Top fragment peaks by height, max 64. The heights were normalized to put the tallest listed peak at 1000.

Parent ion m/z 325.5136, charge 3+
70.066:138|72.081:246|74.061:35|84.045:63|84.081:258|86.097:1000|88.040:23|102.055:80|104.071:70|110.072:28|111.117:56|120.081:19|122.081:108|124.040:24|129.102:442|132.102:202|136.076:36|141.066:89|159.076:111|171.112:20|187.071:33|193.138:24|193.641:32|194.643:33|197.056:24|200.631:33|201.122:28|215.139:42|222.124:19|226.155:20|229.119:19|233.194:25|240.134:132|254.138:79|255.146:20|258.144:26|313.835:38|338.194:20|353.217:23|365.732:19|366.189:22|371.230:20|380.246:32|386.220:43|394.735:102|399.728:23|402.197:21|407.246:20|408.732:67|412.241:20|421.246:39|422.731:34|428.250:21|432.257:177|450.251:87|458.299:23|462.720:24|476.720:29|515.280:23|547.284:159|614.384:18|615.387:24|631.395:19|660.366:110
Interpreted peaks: y1 (132.10) | y4 (432.26) | y5 (547.28) | y6 (660.37) | y7^2+ (394.74) | b2 (187.07) | b4 (428.25) | y2-H2O (201.12) | y7-NH3^2+ (386.22) | y8-H2O^2+ (450.25) | a2 (159.08) | internal LD (229.12) | internal EK-H2O (240.13) | internal EK (258.14) | internal EKL-H2O (353.22) | internal EKL (371.23) | immonium E-H2O (84.05) | immonium K-NH3 (84.08) | immonium L/I (86.10) | immonium D (88.04) | immonium E (102.06)
Possible identities:
1. GEKLDGRSL (prob. 99%)
PTMs: none; Precursor mass error: -0.3 ppm; Bonds covered: 5 of 8; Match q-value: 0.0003; Order taken from the database: G1-E2, G6-S8

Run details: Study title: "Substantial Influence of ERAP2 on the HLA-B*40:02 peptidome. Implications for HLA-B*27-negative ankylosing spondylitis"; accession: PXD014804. Origin (species): Homo sapiens. Experimental condition: strain: HMy2.C1R transfected with HLA-B*40:02; material: B lymphoblastoid cells; extract: HLA class I-bound peptides (W6/32 immunoaffinity, acid elution). Protease treatment was omitted before the peptides were measured. Instrument = Q Exactive; fragmentation = HCD.